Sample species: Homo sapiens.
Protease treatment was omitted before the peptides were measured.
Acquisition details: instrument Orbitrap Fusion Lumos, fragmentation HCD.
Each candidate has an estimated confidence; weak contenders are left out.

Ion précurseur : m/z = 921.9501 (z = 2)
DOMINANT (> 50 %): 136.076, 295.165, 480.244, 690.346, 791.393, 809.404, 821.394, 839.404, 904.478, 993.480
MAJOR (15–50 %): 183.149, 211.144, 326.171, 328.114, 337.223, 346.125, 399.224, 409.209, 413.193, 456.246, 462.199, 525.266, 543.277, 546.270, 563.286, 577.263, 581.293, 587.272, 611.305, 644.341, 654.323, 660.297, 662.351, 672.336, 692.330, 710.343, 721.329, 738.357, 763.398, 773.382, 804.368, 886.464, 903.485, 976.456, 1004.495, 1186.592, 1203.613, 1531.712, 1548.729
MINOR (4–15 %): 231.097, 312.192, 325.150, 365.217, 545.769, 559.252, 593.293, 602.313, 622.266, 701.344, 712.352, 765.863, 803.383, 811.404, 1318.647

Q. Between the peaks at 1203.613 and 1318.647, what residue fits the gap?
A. Delta = 115.034; match: aspartate (D) (residue mass 115.027).

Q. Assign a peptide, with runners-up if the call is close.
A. QFHPEVTPGPIDTEYL
Confidence in the match: 0.99

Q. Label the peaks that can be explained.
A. 295.165 (y2+), 1004.495 (y9+), 413.193 (b3+), 738.357 (b6+), 839.404 (b7+), 993.480 (b9+), 545.769 (b10++), 1203.613 (b11+), 602.313 (b11++), 1318.647 (b12+), 710.343 (b13++), 1548.729 (b14+), 622.266 (b5-NH3+), 721.329 (b6-NH3+), 821.394 (b7-H2O+), 976.456 (b9-NH3+), 1186.592 (b11-NH3+), 701.344 (b13-H2O++), 1531.712 (b14-NH3+), 765.863 (b14-H2O++), 811.404 (a7+), 326.171 (int(PEV)), 328.114 (int(DTE-H2O)), 346.125 (int(DTE)), 365.217 (int(PGPI)), 480.244 (int(PGPID)), 581.293 (int(PEVTPG)), 136.076 (imm(Y)), 546.270 (b10++ M+1)